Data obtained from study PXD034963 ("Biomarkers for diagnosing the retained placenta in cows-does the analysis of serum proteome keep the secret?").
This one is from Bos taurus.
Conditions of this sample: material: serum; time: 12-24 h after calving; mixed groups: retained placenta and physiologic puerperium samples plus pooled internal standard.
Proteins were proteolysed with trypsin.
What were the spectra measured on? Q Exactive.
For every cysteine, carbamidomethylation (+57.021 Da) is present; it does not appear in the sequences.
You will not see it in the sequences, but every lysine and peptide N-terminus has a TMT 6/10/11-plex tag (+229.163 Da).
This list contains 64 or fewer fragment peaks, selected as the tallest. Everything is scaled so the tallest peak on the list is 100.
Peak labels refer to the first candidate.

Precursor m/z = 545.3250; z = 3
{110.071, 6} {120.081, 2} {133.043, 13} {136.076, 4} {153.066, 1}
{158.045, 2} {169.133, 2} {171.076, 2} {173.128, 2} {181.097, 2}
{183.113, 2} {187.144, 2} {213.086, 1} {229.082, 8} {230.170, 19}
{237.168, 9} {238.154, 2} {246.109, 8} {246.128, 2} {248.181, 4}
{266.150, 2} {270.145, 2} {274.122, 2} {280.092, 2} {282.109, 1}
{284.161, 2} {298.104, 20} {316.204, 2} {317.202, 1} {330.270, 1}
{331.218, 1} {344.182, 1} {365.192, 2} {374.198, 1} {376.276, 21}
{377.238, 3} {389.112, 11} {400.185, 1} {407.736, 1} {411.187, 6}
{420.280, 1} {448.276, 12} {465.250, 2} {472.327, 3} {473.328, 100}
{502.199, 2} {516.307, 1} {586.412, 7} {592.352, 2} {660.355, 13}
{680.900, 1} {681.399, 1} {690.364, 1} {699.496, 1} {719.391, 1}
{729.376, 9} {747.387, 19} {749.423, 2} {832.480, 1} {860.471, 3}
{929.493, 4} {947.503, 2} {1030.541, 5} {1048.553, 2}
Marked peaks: 120.08 = imm(F), 213.09 = internal PD, 230.17 = cleaved tag, 237.17 = y2++, 376.28 = y1, 377.24 = b1, 420.28 = a2, 448.28 = b2, 473.33 = y2, 586.41 = y3, 660.36 = b4, 719.39 = a5, 729.38 = b5-H2O, 747.39 = b5, 832.48 = a6, 860.47 = b6, 929.49 = b7-H2O, 947.50 = b7, 1030.54 = b8-H2O, 1048.55 = b8
Candidate peptides: {"FAPDSLSTIPK": "very strong, 99%"}
Modifications: only the fixed ones
Formula: C70[13C]8H126N14[15N]2O21
Mass error: +2.4 ppm
Bond coverage: 9 of 10
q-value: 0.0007
Measured neutral mass: 1632.953 Da
Peptide ends: one end was not made by the enzyme
Order not fixed by the main ion series: P3-D4